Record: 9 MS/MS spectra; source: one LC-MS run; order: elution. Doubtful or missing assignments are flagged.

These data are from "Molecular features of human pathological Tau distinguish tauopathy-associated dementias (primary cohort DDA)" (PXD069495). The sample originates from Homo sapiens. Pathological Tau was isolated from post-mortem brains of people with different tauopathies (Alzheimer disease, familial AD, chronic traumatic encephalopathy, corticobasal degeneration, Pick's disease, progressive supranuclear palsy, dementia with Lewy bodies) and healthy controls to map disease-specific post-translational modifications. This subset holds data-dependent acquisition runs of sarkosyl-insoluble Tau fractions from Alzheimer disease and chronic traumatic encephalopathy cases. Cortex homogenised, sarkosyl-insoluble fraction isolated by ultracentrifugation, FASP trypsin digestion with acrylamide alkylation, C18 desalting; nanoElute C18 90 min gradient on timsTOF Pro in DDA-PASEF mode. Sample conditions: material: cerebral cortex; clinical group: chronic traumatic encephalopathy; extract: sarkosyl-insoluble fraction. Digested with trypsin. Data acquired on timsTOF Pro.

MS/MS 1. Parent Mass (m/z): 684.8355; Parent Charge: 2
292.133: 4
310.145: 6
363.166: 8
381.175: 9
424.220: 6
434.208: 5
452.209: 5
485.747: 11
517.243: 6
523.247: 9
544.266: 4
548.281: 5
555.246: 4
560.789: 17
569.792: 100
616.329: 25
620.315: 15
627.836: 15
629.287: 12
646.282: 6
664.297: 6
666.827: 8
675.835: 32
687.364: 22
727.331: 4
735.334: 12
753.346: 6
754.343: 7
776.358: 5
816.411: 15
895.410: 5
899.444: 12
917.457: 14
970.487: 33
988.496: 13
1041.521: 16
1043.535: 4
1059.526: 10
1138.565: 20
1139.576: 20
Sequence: unassigned

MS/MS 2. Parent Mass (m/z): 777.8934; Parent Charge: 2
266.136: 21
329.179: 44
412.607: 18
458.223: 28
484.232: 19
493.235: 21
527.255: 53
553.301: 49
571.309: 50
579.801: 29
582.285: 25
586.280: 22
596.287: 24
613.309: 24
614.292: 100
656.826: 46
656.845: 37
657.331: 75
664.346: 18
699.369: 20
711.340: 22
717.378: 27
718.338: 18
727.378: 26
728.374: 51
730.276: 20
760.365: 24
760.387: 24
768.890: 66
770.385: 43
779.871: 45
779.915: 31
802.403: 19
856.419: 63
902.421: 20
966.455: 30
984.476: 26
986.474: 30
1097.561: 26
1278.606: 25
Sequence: ELSQLQELSN(deam)HQK
Assignment confidence: 45%
Close rivals: ELSQLQELSNHQ(deam)K (35%)
From protein: Kinesin heavy chain isoform 5C (KIF5C, O60282); Location: 532-544; Species: Homo sapiens
Identified fragments under the best match: 458.223 b4, 484.232 y8-NH3++, 527.255 y4, 553.301 b5-H2O, 571.309 b5, 596.287 y5-H2O, 613.309 y10++, 614.292 y5, 656.826 y11++, 699.369 b6, 727.378 y6, 768.890 parent-H2O++, 856.419 y7, 966.455 y8-H2O, 984.476 y8, 1097.561 y9

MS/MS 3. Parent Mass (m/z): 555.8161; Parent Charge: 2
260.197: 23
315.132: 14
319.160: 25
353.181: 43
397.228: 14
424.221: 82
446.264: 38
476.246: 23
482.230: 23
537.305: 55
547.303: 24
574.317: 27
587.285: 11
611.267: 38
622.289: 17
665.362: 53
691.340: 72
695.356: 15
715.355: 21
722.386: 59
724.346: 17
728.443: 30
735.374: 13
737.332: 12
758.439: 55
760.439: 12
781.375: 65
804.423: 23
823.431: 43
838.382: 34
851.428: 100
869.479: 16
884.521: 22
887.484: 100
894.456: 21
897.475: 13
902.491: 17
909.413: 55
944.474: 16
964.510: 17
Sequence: QIE(-h2o)ALQGELK
Assignment confidence: 35%
Identified fragments: 260.197 y2, 315.132 internal-QGE, 353.181 b3, 424.221 b4, 446.264 y4, 537.305 b5, 547.303 parent-NH3++, 574.317 y5, 665.362 b6, 722.386 b7, 758.439 y7, 823.431 a8, 851.428 b8, 869.479 y8, 964.510 b9

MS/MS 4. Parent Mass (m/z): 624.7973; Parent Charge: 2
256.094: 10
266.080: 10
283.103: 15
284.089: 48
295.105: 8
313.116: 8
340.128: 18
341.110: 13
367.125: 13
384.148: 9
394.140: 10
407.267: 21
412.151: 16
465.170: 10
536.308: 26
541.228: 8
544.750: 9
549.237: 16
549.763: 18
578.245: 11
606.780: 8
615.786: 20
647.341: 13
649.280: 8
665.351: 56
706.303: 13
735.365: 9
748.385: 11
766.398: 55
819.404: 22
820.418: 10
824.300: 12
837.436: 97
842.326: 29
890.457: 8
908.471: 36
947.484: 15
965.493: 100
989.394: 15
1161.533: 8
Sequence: DN(-nh3)AGAATEEFIK
Assignment confidence: 70%
Identified fragments: 256.094 a3, 266.080 b3-H2O, 284.089 b3, 313.116 a4, 341.110 b4, 394.140 b5-H2O, 407.267 y3, 412.151 b5, 465.170 b6-H2O, 536.308 y4, 615.786 parent-H2O++, 647.341 y5-H2O, 665.351 y5, 748.385 y6-H2O, 766.398 y6, 820.418 y7-NH3, 824.300 b9-H2O, 837.436 y7, 842.326 b9, 890.457 y8-H2O, 908.471 y8, 947.484 y9-H2O, 965.493 y9, 989.394 b10

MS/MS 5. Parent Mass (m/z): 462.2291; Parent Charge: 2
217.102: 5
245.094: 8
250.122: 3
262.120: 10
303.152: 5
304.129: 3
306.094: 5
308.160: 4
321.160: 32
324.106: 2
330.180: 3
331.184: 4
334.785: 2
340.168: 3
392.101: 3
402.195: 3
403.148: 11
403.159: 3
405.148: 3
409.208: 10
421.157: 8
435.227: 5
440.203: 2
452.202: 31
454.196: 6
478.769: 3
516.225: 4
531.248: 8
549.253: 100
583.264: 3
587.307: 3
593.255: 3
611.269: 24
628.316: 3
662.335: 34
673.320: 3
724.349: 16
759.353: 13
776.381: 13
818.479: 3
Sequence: FNLPMC(pam)K
Assignment confidence: 99%
Modifications: propionamide on C6; Share of listed intensity explained: 67%; From protein: Succinyl-CoA:3-ketoacid coenzyme A transferase 1, mitochondrial (OXCT1, P55809); Location: 230-236; Species: Homo sapiens
Identified fragments: 245.094 b2-NH3, 262.120 b2, 303.152 y2-H2O, 304.129 y2-NH3, 306.094 internal-MC(pam), 321.160 y2, 403.148 internal-PMC(pam), 452.202 y3, 531.248 y4-H2O, 549.253 y4, 662.335 y5, 759.353 y6-NH3, 776.381 y6

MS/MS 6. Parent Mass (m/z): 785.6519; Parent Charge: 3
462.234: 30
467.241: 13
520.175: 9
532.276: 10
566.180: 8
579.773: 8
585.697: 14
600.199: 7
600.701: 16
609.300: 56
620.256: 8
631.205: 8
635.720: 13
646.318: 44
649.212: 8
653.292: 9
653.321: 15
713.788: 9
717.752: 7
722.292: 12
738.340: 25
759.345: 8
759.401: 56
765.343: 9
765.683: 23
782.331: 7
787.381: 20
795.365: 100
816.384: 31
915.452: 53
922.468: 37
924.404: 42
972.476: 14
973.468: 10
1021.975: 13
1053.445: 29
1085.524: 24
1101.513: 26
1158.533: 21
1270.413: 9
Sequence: SSEYHLEDNAAYYLNDLER, carrying an iron(III) ion in place of three protons (+52.911 Da) at an undetermined site
Assignment confidence: 40%
Identified fragments: 532.276 y4, 600.199 b10++, 635.720 b11++, 646.318 y5, 759.401 y6, 922.468 y7, 1085.524 y8, 1270.413 b11

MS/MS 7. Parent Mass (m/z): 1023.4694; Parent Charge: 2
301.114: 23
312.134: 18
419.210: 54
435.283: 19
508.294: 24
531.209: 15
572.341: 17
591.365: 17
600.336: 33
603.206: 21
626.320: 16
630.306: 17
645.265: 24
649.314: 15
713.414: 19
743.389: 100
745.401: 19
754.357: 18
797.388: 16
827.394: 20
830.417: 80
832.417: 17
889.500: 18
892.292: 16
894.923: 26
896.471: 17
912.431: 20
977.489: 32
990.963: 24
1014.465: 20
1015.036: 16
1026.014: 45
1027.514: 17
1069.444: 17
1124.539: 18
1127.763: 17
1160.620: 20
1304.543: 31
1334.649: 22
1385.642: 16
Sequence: ATENDIYN(deam)FFSPLNPM(ox)R
Assignment confidence: 50%
Close rivals: ATEN(deam)DIYNFFSPLNPM(ox)R (25%); ATENDIYN(deam)FFSPLNP(ox)MR (5%)
Identified fragments under the best match: 419.210 y3, 531.209 b5, 743.389 y6, 830.417 y7, 977.489 y8, 1014.465 parent-H2O++, 1069.444 b9, 1124.539 y9, 1385.642 y11-NH3

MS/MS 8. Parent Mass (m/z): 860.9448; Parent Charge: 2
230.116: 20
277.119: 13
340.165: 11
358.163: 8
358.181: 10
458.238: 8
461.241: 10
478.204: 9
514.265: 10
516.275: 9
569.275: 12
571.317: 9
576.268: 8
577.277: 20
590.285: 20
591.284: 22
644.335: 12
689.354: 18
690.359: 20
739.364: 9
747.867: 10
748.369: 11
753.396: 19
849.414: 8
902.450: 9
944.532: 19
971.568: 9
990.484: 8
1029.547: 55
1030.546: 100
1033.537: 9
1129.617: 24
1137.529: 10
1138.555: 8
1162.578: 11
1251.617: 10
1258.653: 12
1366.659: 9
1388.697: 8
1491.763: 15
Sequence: YGLPVNFQAM(ox)LLQPN
Assignment confidence: 60%
Identified fragments: 230.116 y2, 644.335 b6, 902.450 b8-NH3, 1137.529 b10, 1491.763 b13

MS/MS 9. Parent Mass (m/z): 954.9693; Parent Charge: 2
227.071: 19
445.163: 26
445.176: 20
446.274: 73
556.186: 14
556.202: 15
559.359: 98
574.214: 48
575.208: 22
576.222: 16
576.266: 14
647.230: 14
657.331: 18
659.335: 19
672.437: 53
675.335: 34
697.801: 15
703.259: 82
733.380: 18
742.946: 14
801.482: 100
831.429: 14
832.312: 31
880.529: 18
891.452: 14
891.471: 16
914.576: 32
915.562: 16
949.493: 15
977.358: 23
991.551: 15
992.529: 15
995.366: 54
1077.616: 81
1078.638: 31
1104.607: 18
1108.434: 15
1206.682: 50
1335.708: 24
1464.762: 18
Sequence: (pyro)-EFEGEEEYLEILGITR
Assignment confidence: 75%
Identified fragments: 445.176 b4, 446.274 y4, 556.202 b5-H2O, 559.359 y5, 574.214 b5, 672.437 y6, 703.259 b6, 801.482 y7, 832.312 b7, 914.576 y8, 977.358 b8-H2O, 995.366 b8, 1077.616 y9, 1108.434 b9, 1206.682 y10, 1335.708 y11, 1464.762 y12